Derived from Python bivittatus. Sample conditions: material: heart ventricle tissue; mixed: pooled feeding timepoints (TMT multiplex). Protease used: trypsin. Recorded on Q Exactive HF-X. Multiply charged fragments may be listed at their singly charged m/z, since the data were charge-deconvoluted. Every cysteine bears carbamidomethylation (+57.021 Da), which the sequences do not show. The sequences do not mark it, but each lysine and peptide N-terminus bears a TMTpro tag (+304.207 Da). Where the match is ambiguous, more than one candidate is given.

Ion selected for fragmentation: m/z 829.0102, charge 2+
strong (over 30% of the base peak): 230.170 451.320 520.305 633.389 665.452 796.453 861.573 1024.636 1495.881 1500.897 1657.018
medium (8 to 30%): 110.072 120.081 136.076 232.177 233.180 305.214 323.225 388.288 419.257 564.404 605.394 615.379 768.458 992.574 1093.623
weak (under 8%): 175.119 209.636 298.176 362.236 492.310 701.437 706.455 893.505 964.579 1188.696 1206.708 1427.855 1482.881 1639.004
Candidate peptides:
1) GGTIYPVTLK [near certain]
Modified residues: only the fixed ones; Calculated mass: 1656.0107 Da; Precursor error: -3.0 ppm; Intensity explained: 73%; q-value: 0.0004; Taxon: Python bivittatus; Observed mass: 1656.006 Da
Peak identities: 136.076 (Imm-Y); 298.176 (int(PVT)); 305.214 (intact tag); 362.236 (b1); 419.257 (b2); 451.320 (y1); 492.310 (a3); 520.305 (b3); 564.404 (y2); 605.394 (a4); 615.379 (b4-H2O); 633.389 (b4); 665.452 (y3); 768.458 (a5); 796.453 (b5); 861.573 (y5); 893.505 (b6); 964.579 (a7); 992.574 (b7); 1024.636 (y6); 1093.623 (b8); 1188.696 (b9-H2O); 1206.708 (b9); 1657.018 (parent)